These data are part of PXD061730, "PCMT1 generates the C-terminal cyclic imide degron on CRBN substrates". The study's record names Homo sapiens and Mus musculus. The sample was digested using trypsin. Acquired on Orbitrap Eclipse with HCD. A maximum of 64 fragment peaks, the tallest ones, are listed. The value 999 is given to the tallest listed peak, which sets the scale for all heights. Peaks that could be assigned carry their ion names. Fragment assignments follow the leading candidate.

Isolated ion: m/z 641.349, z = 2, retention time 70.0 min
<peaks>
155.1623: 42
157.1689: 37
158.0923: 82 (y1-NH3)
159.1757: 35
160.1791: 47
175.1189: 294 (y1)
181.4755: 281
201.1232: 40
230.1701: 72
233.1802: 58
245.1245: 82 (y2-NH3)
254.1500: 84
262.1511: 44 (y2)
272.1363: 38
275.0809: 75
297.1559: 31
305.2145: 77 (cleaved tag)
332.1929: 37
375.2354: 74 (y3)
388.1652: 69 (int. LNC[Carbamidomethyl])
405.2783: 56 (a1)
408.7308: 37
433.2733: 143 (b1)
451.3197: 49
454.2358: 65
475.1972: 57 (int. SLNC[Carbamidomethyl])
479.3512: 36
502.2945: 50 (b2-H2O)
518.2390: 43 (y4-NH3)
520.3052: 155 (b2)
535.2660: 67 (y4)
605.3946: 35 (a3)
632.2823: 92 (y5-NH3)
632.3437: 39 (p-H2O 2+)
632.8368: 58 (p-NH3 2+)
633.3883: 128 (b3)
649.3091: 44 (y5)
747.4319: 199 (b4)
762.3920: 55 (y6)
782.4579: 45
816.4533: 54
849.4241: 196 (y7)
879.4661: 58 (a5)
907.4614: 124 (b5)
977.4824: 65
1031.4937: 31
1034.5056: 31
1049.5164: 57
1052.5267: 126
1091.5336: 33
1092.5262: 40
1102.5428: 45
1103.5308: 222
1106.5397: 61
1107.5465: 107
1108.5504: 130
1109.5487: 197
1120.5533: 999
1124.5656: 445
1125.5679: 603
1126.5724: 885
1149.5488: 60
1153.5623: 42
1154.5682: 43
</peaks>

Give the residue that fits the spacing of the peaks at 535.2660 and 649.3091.
gap=114.0431; residue=asparagine (N); residue mass=114.0429

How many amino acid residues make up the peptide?
It contains 8 residues.

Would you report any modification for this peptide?
Yes, it bears a TMTpro tag on the N-terminus and carbamidomethylation on C5.

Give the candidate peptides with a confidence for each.
[TMTpro]-QSLNC[Carbamidomethyl]LSR
Confidence in the match: 99%
Other contenders: none close